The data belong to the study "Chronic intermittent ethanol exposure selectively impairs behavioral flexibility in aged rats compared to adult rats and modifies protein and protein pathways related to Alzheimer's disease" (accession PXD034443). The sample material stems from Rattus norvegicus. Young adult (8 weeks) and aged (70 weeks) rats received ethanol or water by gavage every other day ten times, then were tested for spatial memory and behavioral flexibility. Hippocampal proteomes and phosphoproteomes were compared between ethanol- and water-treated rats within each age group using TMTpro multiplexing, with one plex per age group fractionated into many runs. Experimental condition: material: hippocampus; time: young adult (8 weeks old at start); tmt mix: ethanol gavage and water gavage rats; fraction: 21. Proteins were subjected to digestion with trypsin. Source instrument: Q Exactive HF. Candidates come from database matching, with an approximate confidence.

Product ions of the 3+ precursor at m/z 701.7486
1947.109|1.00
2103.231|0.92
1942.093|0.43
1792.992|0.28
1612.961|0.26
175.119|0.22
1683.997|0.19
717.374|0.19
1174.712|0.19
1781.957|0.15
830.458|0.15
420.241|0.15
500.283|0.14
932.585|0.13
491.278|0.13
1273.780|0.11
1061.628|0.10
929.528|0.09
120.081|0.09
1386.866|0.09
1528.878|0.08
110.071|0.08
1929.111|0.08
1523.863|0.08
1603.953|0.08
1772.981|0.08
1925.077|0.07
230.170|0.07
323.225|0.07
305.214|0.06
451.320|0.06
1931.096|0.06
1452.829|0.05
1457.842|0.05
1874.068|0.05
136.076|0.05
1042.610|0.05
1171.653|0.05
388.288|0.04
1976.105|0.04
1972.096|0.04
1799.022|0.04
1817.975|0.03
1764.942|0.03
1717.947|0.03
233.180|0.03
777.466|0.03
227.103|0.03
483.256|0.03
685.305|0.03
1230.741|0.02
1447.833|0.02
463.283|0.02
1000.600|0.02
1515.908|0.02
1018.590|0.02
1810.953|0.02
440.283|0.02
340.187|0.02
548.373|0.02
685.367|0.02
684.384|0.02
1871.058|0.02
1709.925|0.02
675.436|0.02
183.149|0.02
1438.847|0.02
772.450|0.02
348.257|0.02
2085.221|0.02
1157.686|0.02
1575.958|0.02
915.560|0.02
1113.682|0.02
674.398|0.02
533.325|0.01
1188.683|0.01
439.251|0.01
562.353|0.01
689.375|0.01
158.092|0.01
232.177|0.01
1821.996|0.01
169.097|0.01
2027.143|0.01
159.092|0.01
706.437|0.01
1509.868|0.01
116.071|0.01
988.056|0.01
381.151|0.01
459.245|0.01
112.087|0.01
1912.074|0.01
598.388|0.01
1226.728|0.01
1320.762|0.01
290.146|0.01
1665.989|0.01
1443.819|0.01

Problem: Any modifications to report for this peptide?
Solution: Modified: yes (a TMTpro tag on the N-terminus and a TMTpro tag on K9).

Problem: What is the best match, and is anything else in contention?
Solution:
- (tmtpro)-DAPELVLEK(tmtpro)PLDR: 99%

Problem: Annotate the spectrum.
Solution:
- y(1), 175.12
- y(2), 290.15
- y(4), 500.28
- y(5), 932.59
- y(6), 1061.63
- y(7), 1174.71
- y(8), 1273.78
- y(9), 1386.87
- y(10), 1515.91
- y(11), 1612.96
- y(12), 1684.00
- b(1), 420.24
- b(2), 491.28
- b(4), 717.37
- b(5), 830.46
- b(6), 929.53
- b(7), 1042.61
- b(8), 1171.65
- b(9), 1603.95
- b(12), 1929.11
- y(1)-NH3, 158.09
- y(4)-NH3, 483.26
- y(5)-NH3, 915.56
- y(7)-NH3, 1157.69
- y(12)-H2O, 1665.99
- a(2), 463.28
- a(4), 689.38
- a(9), 1575.96
- precursor, 2103.23
- internal PEL, 340.19
- internal LEK(tmtpro), 675.44
- immonium R-NH3, 112.09
- tag ion, 305.21

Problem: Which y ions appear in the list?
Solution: y1, y2, y4, y5, y6, y7, y8, y9, y10, y11 and y12.

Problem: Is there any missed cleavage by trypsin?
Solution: Missed cleavages: none.